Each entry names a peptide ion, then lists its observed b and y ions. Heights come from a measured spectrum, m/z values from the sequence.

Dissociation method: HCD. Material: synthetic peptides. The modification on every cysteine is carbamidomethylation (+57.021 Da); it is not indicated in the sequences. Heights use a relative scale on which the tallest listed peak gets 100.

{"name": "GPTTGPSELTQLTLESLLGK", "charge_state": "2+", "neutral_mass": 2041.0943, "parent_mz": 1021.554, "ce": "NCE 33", "mz_array": [147.113, 155.081, 204.134, 256.129, 317.218, 357.177, 414.198, 517.334, 646.377, 727.326, 759.461, 814.959, 840.410, 843.470, 860.509, 893.993, 941.457, 973.593, 1069.516, 1101.651, 1182.600, 1202.699, 1283.648, 1315.783, 1444.826, 1531.858, 1628.911, 1685.932], "intensity_array": [23, 42, 100, 34, 78, 16, 17, 75, 50, 14, 41, 22, 17, 16, 81, 9, 5, 60, 13, 50, 15, 84, 5, 46, 13, 13, 36, 24], "ion": ["y1", "b2", "y2", "b3", "y3", "b4", "b5", "y5", "y6", "b8", "y7", "y15++", "b9", "y16++", "y8", "y17++", "b10", "y9", "b11", "y10", "b12", "y11", "b13", "y12", "y13", "y14", "y15", "y16"]}

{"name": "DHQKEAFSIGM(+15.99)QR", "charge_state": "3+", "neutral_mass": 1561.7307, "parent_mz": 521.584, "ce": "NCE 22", "mz_array": [253.093, 310.663, 354.179, 355.167, 381.152, 427.713, 428.701, 450.213, 472.217, 507.234, 509.247, 528.759, 591.800, 620.318, 655.830, 707.350, 709.326, 854.419, 856.395, 943.427], "intensity_array": [22, 17, 15, 9, 6, 11, 41, 7, 36, 100, 6, 35, 6, 25, 21, 42, 10, 5, 10, 8], "ion": ["b2", "y5++", "y6++", "b6++", "b3", "y7++", "b7++", "y3", "b8++", "y4", "b4", "b9++", "y10++", "y5", "y11++", "y6", "b6", "y7", "b7", "b8"]}

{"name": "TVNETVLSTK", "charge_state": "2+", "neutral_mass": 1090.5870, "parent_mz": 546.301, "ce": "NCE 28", "mz_array": [147.113, 201.123, 248.160, 315.166, 335.193, 444.209, 446.243, 448.277, 495.777, 545.257, 547.345, 644.325, 648.393, 777.435, 891.478, 990.547], "intensity_array": [2, 25, 2, 4, 10, 3, 3, 9, 1, 1, 5, 1, 17, 12, 100, 2], "ion": ["y1", "b2", "y2", "b3", "y3", "b4", "y8++", "y4", "y9++", "b5", "y5", "b6", "y6", "y7", "y8", "y9"]}

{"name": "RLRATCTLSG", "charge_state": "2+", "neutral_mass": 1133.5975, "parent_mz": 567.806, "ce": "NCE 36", "mz_array": [163.071, 276.155, 299.693, 379.708, 430.232, 486.774, 530.290, 978.504], "intensity_array": [100, 13, 16, 15, 92, 49, 48, 22], "ion": ["y2", "y3", "b5++", "b6++", "b7++", "b8++", "b9++", "y9"]}

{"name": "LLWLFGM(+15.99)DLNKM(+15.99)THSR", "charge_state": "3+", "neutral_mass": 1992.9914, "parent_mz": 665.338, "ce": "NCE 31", "mz_array": [175.119, 227.175, 262.151, 399.210, 413.255, 500.258, 501.761, 526.339, 559.275, 632.792, 647.293, 661.303, 734.837, 775.388, 791.379, 884.419, 889.431, 940.961, 1002.515, 1117.542, 1321.599], "intensity_array": [20, 27, 7, 5, 23, 10, 4, 3, 4, 5, 13, 40, 100, 8, 60, 51, 8, 8, 6, 8, 3], "ion": ["y1", "b2", "y2", "y3", "b3", "y4", "y8++", "b4", "y9++", "y10++", "y5", "y11++", "y12++", "y6", "y13++", "y14++", "y7", "y15++", "y8", "y9", "y11"]}

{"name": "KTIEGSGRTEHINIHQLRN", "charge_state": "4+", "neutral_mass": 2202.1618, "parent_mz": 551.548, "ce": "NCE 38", "mz_array": [133.061, 230.150, 289.162, 334.185, 382.216, 390.727, 402.246, 447.749, 475.248, 504.291, 530.305, 572.820, 577.971, 598.805, 620.986, 655.347, 658.680, 667.363, 692.363, 712.368, 780.448, 866.453, 894.490, 930.975, 1007.574], "intensity_array": [36, 9, 12, 38, 4, 9, 30, 13, 7, 15, 78, 11, 18, 39, 33, 11, 24, 100, 23, 17, 35, 56, 53, 92, 9], "ion": ["y1", "b2", "y2", "y5++", "y9+++", "y6++", "y3", "y7++", "b13+++", "y8++", "y4", "y9++", "y15+++", "b11++", "y16+++", "b12++", "y17+++", "y5", "y18+++", "b13++", "y6", "y15++", "y7", "y16++", "y8"]}

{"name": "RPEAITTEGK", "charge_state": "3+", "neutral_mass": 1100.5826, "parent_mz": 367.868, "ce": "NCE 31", "mz_array": [147.113, 204.134, 254.161, 333.177, 383.204, 434.225, 454.241, 535.272, 567.325], "intensity_array": [14, 47, 25, 14, 67, 32, 100, 40, 14], "ion": ["y1", "y2", "b2", "y3", "b3", "y4", "b4", "y5", "b5"]}

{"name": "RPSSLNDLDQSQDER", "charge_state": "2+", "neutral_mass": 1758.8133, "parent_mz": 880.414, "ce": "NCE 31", "mz_array": [175.119, 254.161, 304.162, 547.247, 762.338, 770.379, 990.449, 998.490, 1456.666, 1506.667, 1603.719], "intensity_array": [21, 19, 100, 4, 63, 48, 37, 64, 53, 5, 6], "ion": ["y1", "b2", "y2", "y4", "y6", "b7", "y8", "b9", "b13", "y13", "y14"]}

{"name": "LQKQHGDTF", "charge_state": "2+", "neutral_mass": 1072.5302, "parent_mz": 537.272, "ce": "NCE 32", "mz_array": [166.086, 242.150, 267.134, 404.209, 416.701, 480.730, 576.241, 635.362, 704.300, 807.411, 832.395, 960.453], "intensity_array": [56, 37, 44, 29, 11, 27, 41, 15, 13, 28, 100, 13], "ion": ["y1", "b2", "y2", "b7++", "y7++", "y8++", "y5", "b5", "y6", "b7", "y7", "y8"]}

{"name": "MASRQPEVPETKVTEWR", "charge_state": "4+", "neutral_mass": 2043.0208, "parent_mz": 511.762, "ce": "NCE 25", "mz_array": [175.119, 203.085, 287.642, 336.168, 361.198, 382.536, 400.690, 409.730, 446.218, 450.224, 460.253, 485.254, 490.241, 490.924, 498.750, 524.775, 563.271, 573.301, 574.277, 585.644, 591.289, 614.655, 622.835, 638.334, 687.357, 690.357, 735.883, 800.372, 818.452, 899.440, 919.500, 1048.542, 1145.595], "intensity_array": [2, 9, 2, 1, 8, 18, 15, 1, 1, 9, 12, 1, 1, 4, 1, 2, 1, 71, 2, 2, 7, 59, 14, 100, 2, 8, 5, 10, 2, 7, 3, 1, 1], "ion": ["y1", "b2", "b5++", "b6++", "y2", "y9+++", "b7++", "y6++", "b4", "b8++", "y7++", "b13+++", "y3", "y12+++", "b9++", "y8++", "b10++", "y9++", "b5", "y14+++", "y4", "y15+++", "y10++", "y16+++", "y11++", "y5", "y12++", "b7", "y6", "b8", "y7", "y8", "y9"]}